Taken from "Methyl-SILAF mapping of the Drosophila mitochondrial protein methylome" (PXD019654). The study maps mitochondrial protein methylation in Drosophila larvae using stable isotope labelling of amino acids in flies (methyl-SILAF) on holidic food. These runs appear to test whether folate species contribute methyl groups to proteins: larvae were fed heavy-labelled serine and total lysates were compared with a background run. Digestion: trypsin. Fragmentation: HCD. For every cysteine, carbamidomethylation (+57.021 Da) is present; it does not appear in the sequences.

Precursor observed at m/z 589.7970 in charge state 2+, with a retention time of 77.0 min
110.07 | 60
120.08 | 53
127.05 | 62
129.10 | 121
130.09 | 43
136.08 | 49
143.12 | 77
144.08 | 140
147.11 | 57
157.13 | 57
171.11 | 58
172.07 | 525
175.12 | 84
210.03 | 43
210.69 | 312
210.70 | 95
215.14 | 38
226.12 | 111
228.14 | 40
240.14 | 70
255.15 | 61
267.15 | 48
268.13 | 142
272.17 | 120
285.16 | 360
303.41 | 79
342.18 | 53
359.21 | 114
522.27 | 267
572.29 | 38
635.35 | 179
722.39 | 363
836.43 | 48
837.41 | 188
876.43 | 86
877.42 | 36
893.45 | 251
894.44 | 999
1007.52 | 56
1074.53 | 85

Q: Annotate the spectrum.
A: {"175.12": "y1+ +R", "272.17": "y2+ +P", "359.21": "y3+ +S", "522.27": "y4+ +Y", "635.35": "y5+ +I", "722.39": "y6+ +S", "837.41": "y7+ +N(+0.98)", "894.44": "y8+ +G", "1007.52": "y9+ +L", "172.07": "b2+ +NG", "285.16": "b3+ +L", "342.18": "b4+ +G", "255.15": "y2-NH3+", "876.43": "y8-H2O+", "267.15": "b3-H2O+", "268.13": "b3-NH3+", "144.08": "a2+", "143.12": "internal GL-CO", "171.11": "internal GL", "228.14": "internal GLG", "136.08": "imm. Y"}

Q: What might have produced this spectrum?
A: NGLGN(+0.98)SIYSPR [secure, 99%]